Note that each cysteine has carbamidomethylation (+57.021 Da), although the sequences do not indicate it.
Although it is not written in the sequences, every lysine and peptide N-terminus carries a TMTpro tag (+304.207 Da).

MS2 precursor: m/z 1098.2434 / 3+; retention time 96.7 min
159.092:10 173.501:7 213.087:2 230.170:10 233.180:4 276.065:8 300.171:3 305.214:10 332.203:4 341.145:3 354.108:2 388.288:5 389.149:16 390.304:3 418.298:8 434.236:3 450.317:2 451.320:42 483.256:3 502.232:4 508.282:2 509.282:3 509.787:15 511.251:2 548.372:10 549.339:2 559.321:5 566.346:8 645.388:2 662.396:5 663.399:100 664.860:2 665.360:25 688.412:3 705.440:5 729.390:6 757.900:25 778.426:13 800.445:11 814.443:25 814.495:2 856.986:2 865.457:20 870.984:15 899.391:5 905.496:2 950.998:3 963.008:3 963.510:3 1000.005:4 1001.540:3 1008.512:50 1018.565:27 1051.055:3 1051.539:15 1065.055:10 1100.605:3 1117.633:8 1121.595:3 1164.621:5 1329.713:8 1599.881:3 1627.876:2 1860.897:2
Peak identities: y1+ 451.320; y2+ 566.346; y3+ 663.399; y3++ 332.203; y4+ 778.426; y5+ 865.457; y6+ 1051.539; y7+ 1164.621; b1+ 418.298; b2+ 549.339; b3+ 705.440; b6+ 1018.565; b6++ 509.787; b7+ 1117.633; b7++ 559.321; b9+ 1329.713; b9++ 665.360; b10++ 729.390; b11++ 757.900; b12+ 1627.876; b12++ 814.443; b13++ 870.984; b14++ 950.998; b15++ 1008.512; b16++ 1065.055; b17++ 1121.595; y3-H2O+ 645.388; b3-NH3+ 688.412; b6-NH3+ 1001.540; b7-NH3+ 1100.605; b15-NH3++ 1000.005; a1+ 390.304; a12+ 1599.881; int PD 213.087; int CD 276.065; int LW 300.171; int PDQ 341.145; int LCD 389.149; int LLCD 502.232; int PDQGL 511.251; immonium W 159.092; cleaved tag 305.214
Call: IMRPTDVPDQGLLCDLLWSDPDK
Est. probability: 99%
Calculated monoisotopic mass: 3291.7129 Da | Precursor error: -1.4 ppm | Backbone bonds with an ion: 19 of 22 | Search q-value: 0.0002

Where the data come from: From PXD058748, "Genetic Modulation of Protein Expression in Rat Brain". The sample under study is from Rattus norvegicus. Sample conditions: material: whole brain. Digestion protease: trypsin. Setup: Orbitrap Fusion, HCD.